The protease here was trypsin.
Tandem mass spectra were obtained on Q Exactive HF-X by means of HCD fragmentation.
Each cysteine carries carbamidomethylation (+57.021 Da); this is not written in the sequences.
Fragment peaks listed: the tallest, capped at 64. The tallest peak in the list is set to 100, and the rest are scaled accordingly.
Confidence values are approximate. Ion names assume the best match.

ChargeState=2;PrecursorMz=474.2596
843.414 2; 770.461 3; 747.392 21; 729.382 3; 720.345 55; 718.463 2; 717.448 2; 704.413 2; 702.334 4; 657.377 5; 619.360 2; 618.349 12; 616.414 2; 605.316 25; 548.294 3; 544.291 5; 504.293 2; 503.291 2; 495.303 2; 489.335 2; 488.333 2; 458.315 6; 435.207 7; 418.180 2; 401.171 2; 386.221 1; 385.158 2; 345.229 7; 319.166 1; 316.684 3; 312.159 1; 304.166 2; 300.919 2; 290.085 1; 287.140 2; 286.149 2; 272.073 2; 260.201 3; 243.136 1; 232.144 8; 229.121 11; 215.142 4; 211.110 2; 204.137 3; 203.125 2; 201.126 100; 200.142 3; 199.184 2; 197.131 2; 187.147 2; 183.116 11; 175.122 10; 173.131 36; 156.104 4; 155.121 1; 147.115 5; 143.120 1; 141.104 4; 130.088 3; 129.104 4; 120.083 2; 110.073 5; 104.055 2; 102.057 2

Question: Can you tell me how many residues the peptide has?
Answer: 8 residues in total.

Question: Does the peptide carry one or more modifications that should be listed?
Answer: No reportable modification.

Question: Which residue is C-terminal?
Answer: Arginine, R.

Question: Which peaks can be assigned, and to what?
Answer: 102.057 = E immonium, 173.131 = a2, 175.122 = y1, 183.116 = b2-H2O, 201.126 = b2, 215.142 = int(LE-CO), 232.144 = y2, 243.136 = int(LE), 272.073 = int(EC-H2O), 290.085 = int(EC), 312.159 = b3-H2O, 345.229 = y3, 458.315 = y4, 618.349 = y5, 729.382 = y6-H2O, 747.392 = y6

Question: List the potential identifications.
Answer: SLECIIGR
Reliability: secure
Probable second peptide in the scan: DIDGLMER, charge 2, m/z 474.73; its peaks: 229.121 = b2, 304.166 = y2, 401.171 = b4, 435.207 = y3, 548.294 = y4, 605.316 = y5, 720.345 = y6